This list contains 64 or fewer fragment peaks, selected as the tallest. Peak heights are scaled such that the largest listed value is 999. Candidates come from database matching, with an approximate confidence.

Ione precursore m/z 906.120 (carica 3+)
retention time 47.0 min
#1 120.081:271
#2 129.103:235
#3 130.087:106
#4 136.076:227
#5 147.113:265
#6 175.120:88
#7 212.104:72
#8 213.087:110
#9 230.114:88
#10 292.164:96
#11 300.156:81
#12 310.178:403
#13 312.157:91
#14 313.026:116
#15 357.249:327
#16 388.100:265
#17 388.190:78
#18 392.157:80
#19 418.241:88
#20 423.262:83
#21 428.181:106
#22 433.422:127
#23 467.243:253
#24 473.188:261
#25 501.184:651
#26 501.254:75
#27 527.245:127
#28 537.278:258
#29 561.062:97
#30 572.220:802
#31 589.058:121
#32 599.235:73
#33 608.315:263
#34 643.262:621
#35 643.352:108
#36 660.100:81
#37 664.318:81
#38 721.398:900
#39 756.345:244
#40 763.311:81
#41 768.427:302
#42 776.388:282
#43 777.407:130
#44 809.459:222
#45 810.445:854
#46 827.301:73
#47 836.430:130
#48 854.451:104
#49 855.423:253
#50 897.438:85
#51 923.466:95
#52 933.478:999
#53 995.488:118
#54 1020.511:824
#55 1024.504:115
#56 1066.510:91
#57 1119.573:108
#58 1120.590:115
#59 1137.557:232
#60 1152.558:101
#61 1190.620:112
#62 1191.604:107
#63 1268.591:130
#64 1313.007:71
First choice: (ac)-PLPADALVSAFC(cam)LEAVSPDLASFQR [90%]
Modified residues: acetylation on the N-terminus and carbamidomethylation on C12
Bonds covered: 9 of 24
Observed mass: 2715.338 Da
Residues the ladder does not order: P1-E14, S22-Q24
Peak labels:
#1 120.081:271 imm. F
#2 129.103:235 ?
#3 130.087:106 ?
#4 136.076:227 ?
#5 147.113:265 ?
#6 175.120:88 y1
#7 212.104:72 ?
#8 213.087:110 ?
#9 230.114:88 ?
#10 292.164:96 ?
#11 300.156:81 internal DAL
#12 310.178:403 ?
#13 312.157:91 ?
#14 313.026:116 ?
#15 357.249:327 ?
#16 388.100:265 ?
#17 388.190:78 ?
#18 392.157:80 ?
#19 418.241:88 ?
#20 423.262:83 ?
#21 428.181:106 ?
#22 433.422:127 ?
#23 467.243:253 y8++
#24 473.188:261 ?
#25 501.184:651 ?
#26 501.254:75 ?
#27 527.245:127 ?
#28 537.278:258 y4
#29 561.062:97 ?
#30 572.220:802 ?
#31 589.058:121 ?
#32 599.235:73 ?
#33 608.315:263 y5
#34 643.262:621 ?
#35 643.352:108 ?
#36 660.100:81 ?
#37 664.318:81 ?
#38 721.398:900 y6
#39 756.345:244 ?
#40 763.311:81 ?
#41 768.427:302 ?
#42 776.388:282 ?
#43 777.407:130 ?
#44 809.459:222 ?
#45 810.445:854 ?
#46 827.301:73 ?
#47 836.430:130 y7
#48 854.451:104 ?
#49 855.423:253 ?
#50 897.438:85 ?
#51 923.466:95 ?
#52 933.478:999 y8
#53 995.488:118 ?
#54 1020.511:824 y9
#55 1024.504:115 ?
#56 1066.510:91 ?
#57 1119.573:108 y10
#58 1120.590:115 ?
#59 1137.557:232 ?
#60 1152.558:101 ?
#61 1190.620:112 y11
#62 1191.604:107 ?
#63 1268.591:130 ?
#64 1313.007:71 ?

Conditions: The specimen is from Homo sapiens. Fragmentation technique: HCD.